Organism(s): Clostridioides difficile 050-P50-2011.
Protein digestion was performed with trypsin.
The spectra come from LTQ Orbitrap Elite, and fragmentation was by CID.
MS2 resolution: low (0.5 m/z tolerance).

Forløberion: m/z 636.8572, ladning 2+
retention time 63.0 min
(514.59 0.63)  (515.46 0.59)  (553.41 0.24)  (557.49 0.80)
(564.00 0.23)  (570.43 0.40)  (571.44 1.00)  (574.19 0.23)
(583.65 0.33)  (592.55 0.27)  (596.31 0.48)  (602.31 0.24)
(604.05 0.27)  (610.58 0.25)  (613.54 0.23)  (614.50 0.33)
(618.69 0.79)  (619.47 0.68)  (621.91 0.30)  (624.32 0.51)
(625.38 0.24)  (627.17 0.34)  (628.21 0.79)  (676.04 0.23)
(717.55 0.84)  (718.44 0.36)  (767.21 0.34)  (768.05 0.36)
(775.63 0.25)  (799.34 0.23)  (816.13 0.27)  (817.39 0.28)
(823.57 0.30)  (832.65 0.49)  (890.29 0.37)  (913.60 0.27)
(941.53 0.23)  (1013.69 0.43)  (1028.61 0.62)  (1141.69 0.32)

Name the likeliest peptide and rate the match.
LKEAQEITDII [high]

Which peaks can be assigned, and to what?
b5-NH3+ = 553.41 | b5+ = 570.43 | y5+ = 574.19 | p-H2O++ = 628.21 | b8+ = 913.60 | b9+ = 1028.61 | b10+ = 1141.69

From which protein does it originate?
Chromosome partition protein Smc (smc, A0AB74R098), residues 1174 to 1184.

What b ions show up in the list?
b5, b8, b9 and b10.

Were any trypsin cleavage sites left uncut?
Total missed: 1 (after K2).